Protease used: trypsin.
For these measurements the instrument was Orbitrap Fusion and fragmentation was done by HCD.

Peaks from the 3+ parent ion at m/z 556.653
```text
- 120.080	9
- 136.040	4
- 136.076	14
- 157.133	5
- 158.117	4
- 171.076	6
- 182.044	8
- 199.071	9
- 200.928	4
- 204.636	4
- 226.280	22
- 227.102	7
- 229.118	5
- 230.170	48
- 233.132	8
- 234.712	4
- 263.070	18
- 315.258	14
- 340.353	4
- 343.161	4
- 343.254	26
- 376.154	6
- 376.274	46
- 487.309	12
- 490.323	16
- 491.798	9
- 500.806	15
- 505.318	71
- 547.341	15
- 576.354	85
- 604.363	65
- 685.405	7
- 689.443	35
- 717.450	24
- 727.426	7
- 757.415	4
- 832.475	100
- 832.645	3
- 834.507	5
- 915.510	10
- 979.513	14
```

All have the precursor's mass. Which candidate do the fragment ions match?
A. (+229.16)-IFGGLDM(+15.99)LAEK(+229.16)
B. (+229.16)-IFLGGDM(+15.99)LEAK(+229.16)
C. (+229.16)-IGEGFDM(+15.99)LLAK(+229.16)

Option: A; peptide: (+229.16)-IFGGLDM(+15.99)LAEK(+229.16).

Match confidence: 99%
Labelled peaks: y1 (376.274), y2 (505.318), y3 (576.354), y4 (689.443), b1 (343.254), b2 (490.323), b3 (547.341), b4 (604.363), b5 (717.450), b6 (832.475), b7 (979.513), y2-H2O (487.309), b7-CH4SO (915.510), a1 (315.258), int(LD) (229.118), int(DM(+15.99)) (263.070), int(GGLD) (343.161), int(LDM(+15.99)) (376.154), imm. F (120.080), cleaved tag (230.170)